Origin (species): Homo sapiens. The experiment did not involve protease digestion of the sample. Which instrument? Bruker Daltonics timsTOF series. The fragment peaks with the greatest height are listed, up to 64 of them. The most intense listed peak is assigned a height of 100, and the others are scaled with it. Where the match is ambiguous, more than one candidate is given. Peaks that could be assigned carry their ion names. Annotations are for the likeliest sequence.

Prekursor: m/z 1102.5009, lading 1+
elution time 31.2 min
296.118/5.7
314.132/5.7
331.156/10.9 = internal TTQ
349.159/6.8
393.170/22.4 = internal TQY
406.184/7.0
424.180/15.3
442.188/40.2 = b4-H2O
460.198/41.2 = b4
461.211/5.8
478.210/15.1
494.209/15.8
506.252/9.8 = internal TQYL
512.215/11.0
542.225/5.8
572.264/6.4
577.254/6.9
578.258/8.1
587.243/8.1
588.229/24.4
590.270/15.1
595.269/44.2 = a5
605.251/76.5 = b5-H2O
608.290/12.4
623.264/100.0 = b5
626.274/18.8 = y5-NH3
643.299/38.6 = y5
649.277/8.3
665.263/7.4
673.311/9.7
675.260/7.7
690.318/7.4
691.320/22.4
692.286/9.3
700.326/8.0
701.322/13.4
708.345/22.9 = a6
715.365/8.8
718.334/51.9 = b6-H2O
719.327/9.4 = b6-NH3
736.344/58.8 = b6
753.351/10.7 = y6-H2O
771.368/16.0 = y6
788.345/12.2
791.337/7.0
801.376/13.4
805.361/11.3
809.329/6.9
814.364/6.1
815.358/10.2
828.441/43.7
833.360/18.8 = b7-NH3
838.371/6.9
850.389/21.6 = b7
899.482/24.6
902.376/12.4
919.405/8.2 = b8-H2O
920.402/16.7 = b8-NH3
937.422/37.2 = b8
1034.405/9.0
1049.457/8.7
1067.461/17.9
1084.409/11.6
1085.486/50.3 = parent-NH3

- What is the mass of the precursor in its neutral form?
  By the relation M = (m/z − 1.00728) × 1, M is 1101.494 Da.

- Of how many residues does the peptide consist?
  9 residues in total.

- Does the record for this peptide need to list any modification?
  None to report.

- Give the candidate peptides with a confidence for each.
  - ETTQYLNSF - 99%

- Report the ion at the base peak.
  The signal at m/z 623.264 is annotated b5: the first 5 residues (ETTQY), charge 1+.